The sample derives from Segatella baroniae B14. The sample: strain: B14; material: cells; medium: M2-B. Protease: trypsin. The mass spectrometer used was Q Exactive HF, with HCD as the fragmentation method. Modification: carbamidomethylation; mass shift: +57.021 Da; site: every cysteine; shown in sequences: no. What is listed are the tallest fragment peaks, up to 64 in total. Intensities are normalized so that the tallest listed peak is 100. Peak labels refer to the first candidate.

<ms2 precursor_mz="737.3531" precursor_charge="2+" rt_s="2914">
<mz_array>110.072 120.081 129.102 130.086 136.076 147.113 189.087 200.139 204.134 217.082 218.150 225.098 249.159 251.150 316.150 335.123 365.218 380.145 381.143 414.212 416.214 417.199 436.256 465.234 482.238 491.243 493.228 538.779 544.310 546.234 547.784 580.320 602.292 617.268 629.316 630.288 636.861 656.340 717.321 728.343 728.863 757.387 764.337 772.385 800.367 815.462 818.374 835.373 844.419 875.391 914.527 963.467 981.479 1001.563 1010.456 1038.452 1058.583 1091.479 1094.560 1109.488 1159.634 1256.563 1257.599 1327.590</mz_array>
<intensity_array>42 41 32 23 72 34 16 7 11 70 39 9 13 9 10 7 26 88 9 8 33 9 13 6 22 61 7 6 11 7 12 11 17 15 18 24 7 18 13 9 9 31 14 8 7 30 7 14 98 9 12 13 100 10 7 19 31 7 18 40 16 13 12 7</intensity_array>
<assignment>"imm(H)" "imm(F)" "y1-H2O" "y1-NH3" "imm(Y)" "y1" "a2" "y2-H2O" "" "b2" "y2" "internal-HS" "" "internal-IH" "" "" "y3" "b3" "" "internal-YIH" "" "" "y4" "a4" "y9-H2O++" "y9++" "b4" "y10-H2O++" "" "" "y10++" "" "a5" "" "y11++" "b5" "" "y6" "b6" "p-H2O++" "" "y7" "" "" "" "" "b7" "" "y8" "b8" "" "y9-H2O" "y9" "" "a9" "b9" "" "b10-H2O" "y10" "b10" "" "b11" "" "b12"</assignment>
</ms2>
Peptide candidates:
1. SEYIHSTGYAFAK	99%
PTMs: none
Elemental formula: C68H96N16O21
Explained intensity: 78%
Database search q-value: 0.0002
Species: Segatella baroniae
Measured neutral mass: 1472.692 Da
Residues whose order the peaks leave open: S1-E2
Further peaks fit a co-eluting peptide: SDLTGSVSALKPDGK, charge 2, m/z 737.89; its peaks: y2 204.134, b3 316.150, y4 416.214, b4 417.199, y5 544.310, y8 815.462, y9 914.527, y10 1001.563, y11 1058.583, y12 1159.634